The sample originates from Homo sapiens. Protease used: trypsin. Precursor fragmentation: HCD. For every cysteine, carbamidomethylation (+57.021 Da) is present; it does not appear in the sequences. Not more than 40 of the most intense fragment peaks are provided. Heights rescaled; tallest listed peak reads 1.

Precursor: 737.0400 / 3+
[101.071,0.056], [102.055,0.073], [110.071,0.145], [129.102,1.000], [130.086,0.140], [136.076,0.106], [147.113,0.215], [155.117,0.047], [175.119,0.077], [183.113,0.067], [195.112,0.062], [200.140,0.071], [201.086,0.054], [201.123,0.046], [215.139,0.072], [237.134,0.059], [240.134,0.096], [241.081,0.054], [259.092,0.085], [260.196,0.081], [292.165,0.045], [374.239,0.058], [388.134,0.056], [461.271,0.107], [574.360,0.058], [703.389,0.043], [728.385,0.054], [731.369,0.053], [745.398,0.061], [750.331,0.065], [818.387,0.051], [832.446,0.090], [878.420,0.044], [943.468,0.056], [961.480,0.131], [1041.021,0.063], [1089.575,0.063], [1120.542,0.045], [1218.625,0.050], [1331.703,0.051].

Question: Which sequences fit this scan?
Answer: KAEEEYKLEKEEEISNLK
Certainty: 0.90

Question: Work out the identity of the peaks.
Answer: y1 at 147.113, y2 at 260.196, y3 at 374.239, y4 at 461.271, y5 at 574.360, y6 at 703.389, y7 at 832.446, y8 at 961.480, y9 at 1089.575, y10 at 1218.625, y11 at 1331.703, y17^2+ at 1041.021, b2 at 200.140, b6 at 750.331, b7 at 878.420, b9 at 1120.542, b13^2+ at 818.387, y1-H2O at 129.102, y1-NH3 at 130.086, y8-H2O at 943.468, b2-NH3 at 183.113, prec-NH3^3+ at 731.369, int AE at 201.086, int IS at 201.123, int EE-H2O at 241.081, int EE at 259.092, int YK at 292.165, int EEE at 388.134, immonium E at 102.055, immonium Y at 136.076

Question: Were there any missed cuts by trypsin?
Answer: Missed cleavage count: 3; located after K1, K7 and K10.